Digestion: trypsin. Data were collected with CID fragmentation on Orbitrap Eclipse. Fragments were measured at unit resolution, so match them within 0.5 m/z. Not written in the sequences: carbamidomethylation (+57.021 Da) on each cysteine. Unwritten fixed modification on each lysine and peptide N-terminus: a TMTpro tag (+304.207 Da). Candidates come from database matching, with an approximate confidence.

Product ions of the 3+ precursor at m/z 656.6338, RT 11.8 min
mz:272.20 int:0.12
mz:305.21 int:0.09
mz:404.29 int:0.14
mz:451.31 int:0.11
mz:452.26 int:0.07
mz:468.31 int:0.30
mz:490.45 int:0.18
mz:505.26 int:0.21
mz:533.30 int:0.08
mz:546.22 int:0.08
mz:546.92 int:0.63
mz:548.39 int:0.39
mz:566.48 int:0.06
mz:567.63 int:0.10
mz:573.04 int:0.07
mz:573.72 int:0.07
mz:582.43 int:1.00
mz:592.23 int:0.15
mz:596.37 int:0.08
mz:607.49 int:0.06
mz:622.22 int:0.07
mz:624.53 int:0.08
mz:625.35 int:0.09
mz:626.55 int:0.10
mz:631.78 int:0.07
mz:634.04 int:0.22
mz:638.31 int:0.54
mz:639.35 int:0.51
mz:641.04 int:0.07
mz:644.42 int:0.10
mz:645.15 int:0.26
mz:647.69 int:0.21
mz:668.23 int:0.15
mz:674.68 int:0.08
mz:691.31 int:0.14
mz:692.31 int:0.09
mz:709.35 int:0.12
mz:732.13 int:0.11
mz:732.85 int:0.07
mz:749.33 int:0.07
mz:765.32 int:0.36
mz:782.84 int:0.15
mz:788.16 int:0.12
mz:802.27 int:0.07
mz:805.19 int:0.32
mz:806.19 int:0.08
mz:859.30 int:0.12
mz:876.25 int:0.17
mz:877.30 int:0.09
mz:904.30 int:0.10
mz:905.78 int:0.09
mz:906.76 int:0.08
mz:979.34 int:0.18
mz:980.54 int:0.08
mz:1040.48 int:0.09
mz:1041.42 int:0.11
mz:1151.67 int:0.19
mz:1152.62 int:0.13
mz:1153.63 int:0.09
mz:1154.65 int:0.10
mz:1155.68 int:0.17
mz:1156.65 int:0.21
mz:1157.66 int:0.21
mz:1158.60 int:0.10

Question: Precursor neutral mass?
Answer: The value is 1966.880 Da, the product of (m/z − 1.00728) and 3.

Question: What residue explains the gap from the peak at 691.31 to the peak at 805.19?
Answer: Observed 113.88, residue mass 114.04, matched to asparagine (N).

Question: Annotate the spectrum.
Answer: 404.29 = y(4); 634.04 = y(6) +ET; 691.31 = y(7) +G; 805.19 = y(8) +N; 876.25 = y(9) +A; 533.30 = b(3) +GGN; 749.33 = b(5) +ES; 979.34 = b(7) +DD; 546.92 = b(8)++ +L; 582.43 = b(9)++ +A; 668.23 = b(11)++ +NG; 782.84 = b(13)++ +ET; 709.35 = y(14)-H2O++; 802.27 = b(14)-H2O++; 505.26 = y(5) or a(3); 732.13 = b(12)++ or b(5)-NH3; 806.19 = y(8) M+1; 877.30 = y(9) M+1

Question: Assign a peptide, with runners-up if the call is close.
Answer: GGNESDDLANGETGGDR
Match confidence: firm

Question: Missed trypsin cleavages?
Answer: None present.

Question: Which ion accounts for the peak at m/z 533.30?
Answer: Ion: b(3). m/z: 533.30. Corresponds to the first 3 residues (GGN), charge 1+.